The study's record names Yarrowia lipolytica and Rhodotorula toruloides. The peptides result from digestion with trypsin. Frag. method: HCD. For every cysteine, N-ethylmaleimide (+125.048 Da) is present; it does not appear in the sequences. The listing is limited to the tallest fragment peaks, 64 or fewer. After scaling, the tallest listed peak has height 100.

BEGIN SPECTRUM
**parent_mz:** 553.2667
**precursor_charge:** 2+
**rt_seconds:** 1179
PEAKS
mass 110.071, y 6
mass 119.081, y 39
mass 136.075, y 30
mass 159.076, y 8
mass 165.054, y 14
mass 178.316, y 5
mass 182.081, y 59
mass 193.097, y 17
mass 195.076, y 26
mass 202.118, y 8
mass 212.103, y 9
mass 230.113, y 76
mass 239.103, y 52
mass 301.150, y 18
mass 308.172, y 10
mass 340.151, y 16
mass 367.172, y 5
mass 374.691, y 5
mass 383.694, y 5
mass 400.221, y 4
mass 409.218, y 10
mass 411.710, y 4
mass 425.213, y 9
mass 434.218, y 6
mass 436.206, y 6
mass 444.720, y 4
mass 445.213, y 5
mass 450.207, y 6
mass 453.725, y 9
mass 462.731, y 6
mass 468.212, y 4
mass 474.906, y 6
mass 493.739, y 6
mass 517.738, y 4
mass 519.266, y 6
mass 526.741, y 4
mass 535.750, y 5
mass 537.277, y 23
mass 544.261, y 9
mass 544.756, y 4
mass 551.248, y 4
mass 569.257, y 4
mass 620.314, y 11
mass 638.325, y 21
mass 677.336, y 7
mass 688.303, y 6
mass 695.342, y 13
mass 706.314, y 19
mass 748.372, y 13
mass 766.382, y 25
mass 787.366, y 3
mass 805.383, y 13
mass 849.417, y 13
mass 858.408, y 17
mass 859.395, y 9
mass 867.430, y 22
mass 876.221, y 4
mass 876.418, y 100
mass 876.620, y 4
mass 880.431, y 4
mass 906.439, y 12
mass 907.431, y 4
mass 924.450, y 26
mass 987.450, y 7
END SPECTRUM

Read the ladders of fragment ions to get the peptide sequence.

Converting the precursor at m/z 553.2667 (2+) to neutral mass gives 1104.519 Da.

From a start of water plus a proton (19.018), the y ions read from the C-terminal end:
y1 182.081: +163.063 = Y
y2 239.103: +57.022 = G
y3 340.151: +101.048 = T
y4 468.212: +128.061 = Q
y5 569.257: +101.045 = T
y6 706.314: +137.057 = H
y7 805.383: +99.069 = V
y8 876.418: +71.035 = A
Interval from the last y ion to the full peptide (MH+): 229.11 = a gap that may be Q + T (this step gives no order)

b ions, from the N-terminus, starting at a proton (1.007):
b2 230.113: +229.106 = a gap that may be Q + T (this step gives no order)
b3 301.150: +71.037 = A
b4 400.221: +99.071 = V
b5 537.277: +137.056 = H
b6 638.325: +101.048 = T
b7 766.382: +128.057 = Q
b8 867.430: +101.048 = T
b9 924.450: +57.020 = G
Gap between the last b ion and the whole peptide (MH+, less water): 163.07 = Y

These singly charged ions give only part of the sequence: <gap 229.106>AVHTQTGY.

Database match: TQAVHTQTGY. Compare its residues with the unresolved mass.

229.106: TQ, 229.106 by calculation
Its calculated mass is 1104.520 Da, and the precursor gives 1104.519.

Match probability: 0.99
Ions assigned: 110.071 imm(H), 136.075 imm(Y), 159.076 internal TG, 182.081 y1, 202.118 a2, 212.103 b2-18, 230.113 b2, 239.103 y2, 301.150 b3, 308.172 internal AVH, 340.151 y3, 367.172 internal HTQ, 374.691 b7-18^2+, 383.694 b7^2+, 400.221 b4, 409.218 internal AVHT, 425.213 b8-18^2+, 434.218 b8^2+, 453.725 b9-18^2+, 462.731 b9^2+, 468.212 y4, 493.739 y9-18^2+, 519.266 b5-18, 537.277 b5, 544.261 prec-18^2+, 544.756 prec-17^2+, 551.248 y5-18, 569.257 y5, 620.314 b6-18, 638.325 b6, 688.303 y6-18, 706.314 y6, 748.372 b7-18, 766.382 b7, 787.366 y7-18, 805.383 y7, 849.417 b8-18, 858.408 y8-18, 859.395 y8-17, 867.430 b8, 876.418 y8, 906.439 b9-18, 907.431 b9-17, 924.450 b9, 987.450 y9-17